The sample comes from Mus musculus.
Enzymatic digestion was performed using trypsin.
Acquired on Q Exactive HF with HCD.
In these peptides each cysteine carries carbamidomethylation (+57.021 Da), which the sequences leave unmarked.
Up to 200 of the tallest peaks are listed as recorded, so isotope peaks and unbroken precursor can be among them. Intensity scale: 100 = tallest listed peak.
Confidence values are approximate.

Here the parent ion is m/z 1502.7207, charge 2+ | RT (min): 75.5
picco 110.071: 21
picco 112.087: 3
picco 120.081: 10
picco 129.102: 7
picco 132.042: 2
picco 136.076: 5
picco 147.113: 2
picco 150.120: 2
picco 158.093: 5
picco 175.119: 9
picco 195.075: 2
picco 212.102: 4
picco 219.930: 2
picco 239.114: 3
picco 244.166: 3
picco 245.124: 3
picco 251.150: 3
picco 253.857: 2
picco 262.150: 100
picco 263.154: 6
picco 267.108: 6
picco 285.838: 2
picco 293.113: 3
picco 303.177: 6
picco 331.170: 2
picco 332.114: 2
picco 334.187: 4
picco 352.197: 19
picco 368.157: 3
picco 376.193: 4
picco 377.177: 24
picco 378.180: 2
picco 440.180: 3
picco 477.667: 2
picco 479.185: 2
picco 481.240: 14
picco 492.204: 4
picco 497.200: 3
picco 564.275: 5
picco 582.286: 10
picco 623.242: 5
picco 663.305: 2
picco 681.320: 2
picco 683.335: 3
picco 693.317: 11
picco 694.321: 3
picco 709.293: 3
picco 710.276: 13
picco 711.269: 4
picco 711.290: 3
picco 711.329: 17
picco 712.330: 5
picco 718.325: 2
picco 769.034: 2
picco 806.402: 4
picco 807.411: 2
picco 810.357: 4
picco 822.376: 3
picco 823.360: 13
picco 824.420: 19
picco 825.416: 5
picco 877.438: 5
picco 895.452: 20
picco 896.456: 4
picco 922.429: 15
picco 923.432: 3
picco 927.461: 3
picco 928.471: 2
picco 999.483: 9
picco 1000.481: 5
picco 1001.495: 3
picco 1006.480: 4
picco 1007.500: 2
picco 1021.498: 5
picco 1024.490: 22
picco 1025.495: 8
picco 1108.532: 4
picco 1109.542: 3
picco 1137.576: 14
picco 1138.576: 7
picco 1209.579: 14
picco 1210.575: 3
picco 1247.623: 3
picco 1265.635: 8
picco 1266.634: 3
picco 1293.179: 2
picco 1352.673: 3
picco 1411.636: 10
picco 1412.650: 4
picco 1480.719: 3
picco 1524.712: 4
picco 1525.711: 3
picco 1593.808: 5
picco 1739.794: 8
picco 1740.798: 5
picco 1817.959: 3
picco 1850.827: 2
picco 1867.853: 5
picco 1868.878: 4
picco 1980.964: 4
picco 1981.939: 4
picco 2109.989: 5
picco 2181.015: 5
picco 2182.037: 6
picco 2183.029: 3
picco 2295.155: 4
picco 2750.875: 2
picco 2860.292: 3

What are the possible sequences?
* TLHETELAELQSQISDTSVVLSMDN(+0.98)SR (99%)

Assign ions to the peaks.
175.12: y1, 262.15: y2, 377.18: y3, 492.20: y4, 623.24: y5, 710.28: y6, 823.36: y7, 922.43: y8, 1021.50: y9, 1108.53: y10, 1209.58: y11, 1411.64: y13, 1524.71: y14, 1739.79: y16, 1867.85: y17, 1980.96: y18, 2109.99: y19, 2181.02: y20, 352.20: b3, 481.24: b4, 582.29: b5, 711.33: b6, 824.42: b7, 895.45: b8, 1024.49: b9, 1137.58: b10, 1265.64: b11, 1352.67: b12, 1480.72: b13, 1593.81: b14, 2295.16: b21, 158.09: y1-NH3, 245.12: y2-NH3, 1850.83: y17-NH3, 334.19: b3-H2O, 564.28: b5-H2O, 693.32: b6-H2O, 806.40: b7-H2O, 877.44: b8-H2O, 1006.48: b9-H2O, 1247.62: b11-H2O, 683.34: a6, 239.11: internal HE-CO, 251.15: internal LH, 267.11: internal HE, 368.16: internal HET, 497.20: internal HETE, 110.07: imm(H), 112.09: imm(R-NH3), 263.15: y2 13C, 378.18: y3 13C, 694.32: b6-H2O 13C, 712.33: b6 13C, 807.41: b7-H2O 13C, 825.42: b7 13C, 896.46: b8 13C, 923.43: y8 13C, 1025.50: b9 13C, 1109.54: y10 13C, 1138.58: b10 13C, 1210.58: y11 13C, 1266.63: b11 13C, 1412.65: y13 13C, 1525.71: y14 13C, 1740.80: y16 13C, 2182.04: y20 13C, 2183.03: y20 13C2